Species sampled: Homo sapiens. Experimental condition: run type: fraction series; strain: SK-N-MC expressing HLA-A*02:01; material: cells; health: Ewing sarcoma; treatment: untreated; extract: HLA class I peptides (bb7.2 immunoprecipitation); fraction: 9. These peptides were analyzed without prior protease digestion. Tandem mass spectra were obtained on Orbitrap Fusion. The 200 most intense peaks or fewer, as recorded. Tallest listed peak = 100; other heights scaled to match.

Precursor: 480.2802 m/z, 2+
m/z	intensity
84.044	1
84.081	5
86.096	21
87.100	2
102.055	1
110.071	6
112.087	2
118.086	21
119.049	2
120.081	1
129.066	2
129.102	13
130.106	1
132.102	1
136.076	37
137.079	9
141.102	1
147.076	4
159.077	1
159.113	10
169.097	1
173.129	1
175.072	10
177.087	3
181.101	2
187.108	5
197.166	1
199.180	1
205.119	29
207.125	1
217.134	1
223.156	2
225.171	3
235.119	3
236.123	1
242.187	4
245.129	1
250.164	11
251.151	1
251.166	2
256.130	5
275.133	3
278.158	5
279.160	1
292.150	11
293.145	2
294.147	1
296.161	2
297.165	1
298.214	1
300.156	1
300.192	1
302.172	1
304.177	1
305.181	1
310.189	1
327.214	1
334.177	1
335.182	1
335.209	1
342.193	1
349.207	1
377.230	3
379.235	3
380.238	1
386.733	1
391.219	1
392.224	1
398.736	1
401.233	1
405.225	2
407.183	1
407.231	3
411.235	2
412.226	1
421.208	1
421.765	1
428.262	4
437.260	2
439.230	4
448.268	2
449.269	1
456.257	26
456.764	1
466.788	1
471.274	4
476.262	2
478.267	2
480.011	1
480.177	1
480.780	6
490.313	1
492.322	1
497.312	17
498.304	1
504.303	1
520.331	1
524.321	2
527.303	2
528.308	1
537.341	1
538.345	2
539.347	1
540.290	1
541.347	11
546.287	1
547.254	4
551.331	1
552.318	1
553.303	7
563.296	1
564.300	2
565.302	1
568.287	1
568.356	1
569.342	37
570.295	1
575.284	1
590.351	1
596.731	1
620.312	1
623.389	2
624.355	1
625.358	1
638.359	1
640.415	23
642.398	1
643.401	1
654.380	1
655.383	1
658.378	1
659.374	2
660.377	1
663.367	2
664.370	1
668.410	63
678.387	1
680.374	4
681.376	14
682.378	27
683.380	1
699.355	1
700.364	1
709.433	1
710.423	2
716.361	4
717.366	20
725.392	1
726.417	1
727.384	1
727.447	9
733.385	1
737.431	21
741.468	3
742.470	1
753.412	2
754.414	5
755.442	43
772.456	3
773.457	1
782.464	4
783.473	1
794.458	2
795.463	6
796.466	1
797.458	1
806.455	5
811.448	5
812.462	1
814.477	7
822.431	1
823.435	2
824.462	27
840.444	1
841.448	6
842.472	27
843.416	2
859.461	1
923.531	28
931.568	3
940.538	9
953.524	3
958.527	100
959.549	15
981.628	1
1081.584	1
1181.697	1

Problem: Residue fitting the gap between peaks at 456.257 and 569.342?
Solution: Delta = 113.085; match: leucine or isoleucine (L/I) (residue mass 113.084).

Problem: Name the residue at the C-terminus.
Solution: Valine [V].

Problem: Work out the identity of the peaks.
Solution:
- y1, 118.086
- y2, 205.119
- y3, 292.150
- y4, 391.219
- y5, 504.303
- b3, 327.214
- b4, 456.257
- b5, 569.342
- b6, 668.410
- b7, 755.442
- b8, 842.472
- y2-18, 187.108
- b3-17, 310.189
- b4-17, 439.230
- b5-18, 551.331
- b5-17, 552.318
- b7-18, 737.431
- b8-18, 824.462
- a4, 428.262
- a5, 541.347
- a6, 640.415
- a7, 727.447
- a8, 814.477
- p-18^2, 471.274
- p, 959.549
- internal IGE, 300.156
- internal LVS, 300.192
- imm(E-18), 84.044
- imm(L/I), 86.096
- imm(E), 102.055
- imm(R-17), 112.087
- imm(L/I)+i, 87.100
- y4+i, 392.224

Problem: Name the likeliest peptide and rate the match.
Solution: RIGELVSSV
Conf.: 0.99
Another precursor seems to contribute: YLGPHIASV [z=2] - b3 334.177, b5 568.287, y7 680.374, b6 681.376